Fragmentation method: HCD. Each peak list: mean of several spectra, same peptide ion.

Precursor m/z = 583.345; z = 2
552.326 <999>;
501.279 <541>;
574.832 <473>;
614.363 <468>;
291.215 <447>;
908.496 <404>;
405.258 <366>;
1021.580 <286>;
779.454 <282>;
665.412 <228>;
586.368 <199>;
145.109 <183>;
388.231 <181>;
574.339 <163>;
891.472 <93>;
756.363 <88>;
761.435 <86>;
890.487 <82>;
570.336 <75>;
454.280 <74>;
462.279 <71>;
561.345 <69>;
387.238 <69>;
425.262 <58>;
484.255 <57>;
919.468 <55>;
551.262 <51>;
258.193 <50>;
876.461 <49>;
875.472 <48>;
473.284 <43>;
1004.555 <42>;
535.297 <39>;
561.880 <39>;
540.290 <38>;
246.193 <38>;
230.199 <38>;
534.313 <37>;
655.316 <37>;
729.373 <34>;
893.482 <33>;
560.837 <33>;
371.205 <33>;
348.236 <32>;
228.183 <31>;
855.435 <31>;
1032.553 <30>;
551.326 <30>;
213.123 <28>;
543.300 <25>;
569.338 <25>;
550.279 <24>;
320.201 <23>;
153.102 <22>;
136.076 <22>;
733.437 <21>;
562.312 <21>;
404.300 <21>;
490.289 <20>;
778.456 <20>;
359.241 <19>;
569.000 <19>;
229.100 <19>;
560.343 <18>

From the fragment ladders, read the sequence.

The precursor has m/z 583.345 and charge 2+, which gives a neutral mass of 1164.675 Da.

Start at 19.018 (water plus a proton) and follow the y series from the C-terminus:
y1 291.215: +272.197 = K(+144.10)
y2 405.258: +114.043 = N
y3 552.326: +147.068 = F
y4 665.412: +113.086 = L/I
y5 779.454: +114.042 = N
y6 908.496: +129.042 = E
Going from the last y ion to the whole peptide (MH+): 257.19 = L/I with the terminal +144.10

b series (read from the N-terminus; start 1.007, a proton):
b1 258.193: +257.186 = L/I with the terminal +144.10
b2 387.238: +129.045 = E
b3 501.279: +114.041 = N
b4 614.363: +113.084 = L/I
b5 761.435: +147.072 = F
b6 875.472: +114.037 = N
How far from the last b ion to MH+ minus water? 272.20 = K(+144.10)

The sequence assigned to this spectrum is (itraq4)-IENIFNK(itraq4), and its computed mass is 1164.675 Da. The mass differences alone cannot distinguish L from I.

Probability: 0.99
Matched peaks: 145.109 tag ion, 230.199 a(1), 258.193 b(1), 291.215 y(1), 359.241 a(2), 387.238 b(2), 388.231 y(2)-17, 405.258 y(2), 473.284 a(3), 484.255 b(3)-17, 501.279 b(3), 534.313 y(3)-18, 535.297 y(3)-17, 552.326 y(3), 574.339 prec-18(2+), 574.832 prec-17(2+), 586.368 a(4), 614.363 b(4), 665.412 y(4), 733.437 a(5), 761.435 b(5), 779.454 y(5), 875.472 b(6), 876.461 b(6) M+1, 890.487 y(6)-18, 891.472 y(6)-17, 908.496 y(6)